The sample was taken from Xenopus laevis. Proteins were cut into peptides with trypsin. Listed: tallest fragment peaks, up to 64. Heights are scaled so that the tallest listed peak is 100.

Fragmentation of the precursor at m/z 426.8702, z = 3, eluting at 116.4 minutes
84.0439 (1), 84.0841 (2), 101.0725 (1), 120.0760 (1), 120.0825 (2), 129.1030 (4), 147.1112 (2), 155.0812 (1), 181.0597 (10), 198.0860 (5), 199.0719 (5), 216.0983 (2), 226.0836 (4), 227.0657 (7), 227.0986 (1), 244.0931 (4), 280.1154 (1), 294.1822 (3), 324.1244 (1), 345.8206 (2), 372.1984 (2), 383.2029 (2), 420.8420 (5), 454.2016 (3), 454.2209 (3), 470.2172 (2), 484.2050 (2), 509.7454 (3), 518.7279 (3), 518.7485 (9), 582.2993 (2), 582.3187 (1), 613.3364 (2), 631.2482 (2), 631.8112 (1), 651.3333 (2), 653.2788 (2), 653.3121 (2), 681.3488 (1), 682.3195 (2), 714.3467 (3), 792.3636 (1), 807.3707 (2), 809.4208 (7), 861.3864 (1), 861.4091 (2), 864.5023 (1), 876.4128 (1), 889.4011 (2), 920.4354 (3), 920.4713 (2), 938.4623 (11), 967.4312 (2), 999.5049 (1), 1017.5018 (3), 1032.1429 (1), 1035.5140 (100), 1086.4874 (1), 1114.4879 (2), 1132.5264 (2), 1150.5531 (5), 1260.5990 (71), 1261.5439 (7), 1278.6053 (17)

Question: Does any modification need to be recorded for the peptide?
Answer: Yes, the peptide has carbamidomethylation on C8.

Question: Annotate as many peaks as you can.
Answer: 147.1112 is y1, 294.1822 is y2, 454.2209 is y3, 582.2993 is y4, 653.3121 is y5, 809.4208 is y6, 938.4623 is y7, 1035.5140 is y8, 1150.5531 is y9, 244.0931 is b2, 1132.5264 is b9, 129.1030 is y1-H2O, 792.3636 is y6-NH3, 920.4354 is y7-H2O, 1017.5018 is y8-H2O, 509.7454 is y8-NH3²⁺, 226.0836 is b2-H2O, 227.0657 is b2-NH3, 324.1244 is b3-NH3, 807.3707 is b7-H2O, 967.4312 is b8-H2O, 484.2050 is b8-H2O²⁺, 1114.4879 is b9-H2O, 101.0725 is a1, 216.0983 is a2, 1278.6053 is parent, 383.2029 is internal PER, 84.0439 is imm E-H2O, 84.0841 is imm K-NH3, 120.0825 is imm F

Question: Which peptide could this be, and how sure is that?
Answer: {"QDPERAQC[Carbamidomethyl]FK": 0.99}

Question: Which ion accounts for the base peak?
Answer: m/z 1035.5140 is identified as y8, representing the last 8 residues (PERAQCFK), charge 1+.

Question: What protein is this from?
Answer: Albumin B (alb-b, P14872), residues 120 to 129 (shared; other genes: 2).

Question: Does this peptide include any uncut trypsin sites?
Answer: The peptide has 1, after R5.

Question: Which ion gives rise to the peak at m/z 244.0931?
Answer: The peak at m/z 244.0931 comes from b2, that is, the first 2 residues (QD), charge 1+.